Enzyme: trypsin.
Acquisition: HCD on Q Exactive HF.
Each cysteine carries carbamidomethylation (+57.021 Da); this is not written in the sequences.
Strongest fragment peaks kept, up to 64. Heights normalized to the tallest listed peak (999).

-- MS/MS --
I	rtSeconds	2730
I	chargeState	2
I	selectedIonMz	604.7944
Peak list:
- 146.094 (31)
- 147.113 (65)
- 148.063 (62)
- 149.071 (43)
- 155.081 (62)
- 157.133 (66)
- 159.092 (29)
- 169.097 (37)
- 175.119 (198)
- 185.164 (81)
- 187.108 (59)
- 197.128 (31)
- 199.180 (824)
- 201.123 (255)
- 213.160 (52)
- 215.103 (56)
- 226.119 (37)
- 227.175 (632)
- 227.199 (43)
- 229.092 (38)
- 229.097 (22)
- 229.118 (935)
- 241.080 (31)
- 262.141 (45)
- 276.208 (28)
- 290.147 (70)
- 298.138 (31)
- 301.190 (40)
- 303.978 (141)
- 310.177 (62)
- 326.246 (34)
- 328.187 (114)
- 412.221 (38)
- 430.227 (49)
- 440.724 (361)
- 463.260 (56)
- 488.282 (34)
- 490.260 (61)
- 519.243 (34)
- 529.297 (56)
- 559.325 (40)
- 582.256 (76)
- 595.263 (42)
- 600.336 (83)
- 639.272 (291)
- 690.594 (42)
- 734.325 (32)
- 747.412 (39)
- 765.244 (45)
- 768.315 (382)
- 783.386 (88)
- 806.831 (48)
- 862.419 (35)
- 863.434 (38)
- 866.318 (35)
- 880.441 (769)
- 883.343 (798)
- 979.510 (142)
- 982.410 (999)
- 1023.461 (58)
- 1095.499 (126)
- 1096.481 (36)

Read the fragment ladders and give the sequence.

Precursor m/z 604.7944 at 2+ works out to 1207.574 Da neutral mass.

Take water plus a proton (19.018) as the start and read the y series from the C-terminus:
y1 175.119: +156.101 = R
y2 290.147: +115.028 = D
y4 582.256: +292.109 = a gap, perhaps E + Y
y5 639.272: +57.016 = G
y6 768.315: +129.043 = E
y7 883.343: +115.028 = D
y8 982.410: +99.067 = V
y9 1095.499: +113.089 = L/I
From the final y ion to the full peptide (MH+): 113.08 = L/I

Start at 1.007 (a proton) and follow the b series from the N-terminus:
b2 227.175: +226.168 = perhaps L/I + L/I
b3 326.246: +99.071 = V

Combined: LLVDEG[gap 292.109]DR. These steps give only the mass of each gap. Each L may be isoleucine.

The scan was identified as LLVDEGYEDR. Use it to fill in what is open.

292.109: YE, 292.106 by calculation
Peptide mass: 1207.572 Da (calculated).

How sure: 99%
Peak assignments:
y8	982.41
a2	199.18
y7	883.34
b2	227.18
y6	768.32
y5	639.27
y1	175.12
y9	1095.50
int LVD	328.19
int LV-CO	185.16
y4	582.26
y2	290.15
int VD-CO	187.11
int VD	215.10
int LV	213.16
y7-NH3	866.32
b3	326.25